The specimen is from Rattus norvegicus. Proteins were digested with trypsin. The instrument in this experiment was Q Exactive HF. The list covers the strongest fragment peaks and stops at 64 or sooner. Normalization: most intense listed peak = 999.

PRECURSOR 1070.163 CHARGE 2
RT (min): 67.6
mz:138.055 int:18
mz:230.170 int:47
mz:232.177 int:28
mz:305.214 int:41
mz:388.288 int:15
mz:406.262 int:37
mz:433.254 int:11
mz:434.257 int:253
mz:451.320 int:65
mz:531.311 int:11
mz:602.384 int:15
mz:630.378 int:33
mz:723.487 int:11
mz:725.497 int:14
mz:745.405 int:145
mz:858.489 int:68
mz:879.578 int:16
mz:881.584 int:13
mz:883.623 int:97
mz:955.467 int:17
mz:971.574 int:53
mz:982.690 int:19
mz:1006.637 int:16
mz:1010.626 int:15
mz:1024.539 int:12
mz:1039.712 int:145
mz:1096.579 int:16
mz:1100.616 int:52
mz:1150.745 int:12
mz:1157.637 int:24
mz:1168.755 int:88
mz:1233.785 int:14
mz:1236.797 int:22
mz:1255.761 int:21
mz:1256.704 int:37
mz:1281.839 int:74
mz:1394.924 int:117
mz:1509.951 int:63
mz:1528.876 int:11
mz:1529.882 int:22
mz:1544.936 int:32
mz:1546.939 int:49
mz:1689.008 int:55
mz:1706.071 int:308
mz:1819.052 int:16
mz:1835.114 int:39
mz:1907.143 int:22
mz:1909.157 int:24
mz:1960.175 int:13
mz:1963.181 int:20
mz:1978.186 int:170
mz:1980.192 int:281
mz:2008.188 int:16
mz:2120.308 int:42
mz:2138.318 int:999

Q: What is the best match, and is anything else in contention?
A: [+304.2071]-EPVDIIEGVK[+304.2071]K[+304.2071]
Match confidence: high, 99%

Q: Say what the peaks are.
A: 305.214 -> cleaved tag; 406.262 -> a(1); 434.257 -> b(1); 451.320 -> y(1); 531.311 -> b(2); 602.384 -> a(3); 630.378 -> b(3); 745.405 -> b(4); 858.489 -> b(5); 883.623 -> y(2); 971.574 -> b(6); 982.690 -> y(3); 1039.712 -> y(4); 1100.616 -> b(7); 1150.745 -> y(5)-H2O; 1157.637 -> b(8); 1168.755 -> y(5); 1256.704 -> b(9); 1281.839 -> y(6); 1394.924 -> y(7); 1509.951 -> y(8); 1689.008 -> b(10); 1706.071 -> y(10)

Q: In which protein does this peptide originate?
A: Succinate--CoA ligase [ADP-forming] subunit beta, mitochondrial (Sucla2, A0A8I6A1U8), residues 208 to 218 (other genes whose proteins hold it: 1).

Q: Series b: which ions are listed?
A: b1, b2, b3, b4, b5, b6, b7, b8, b9 and b10.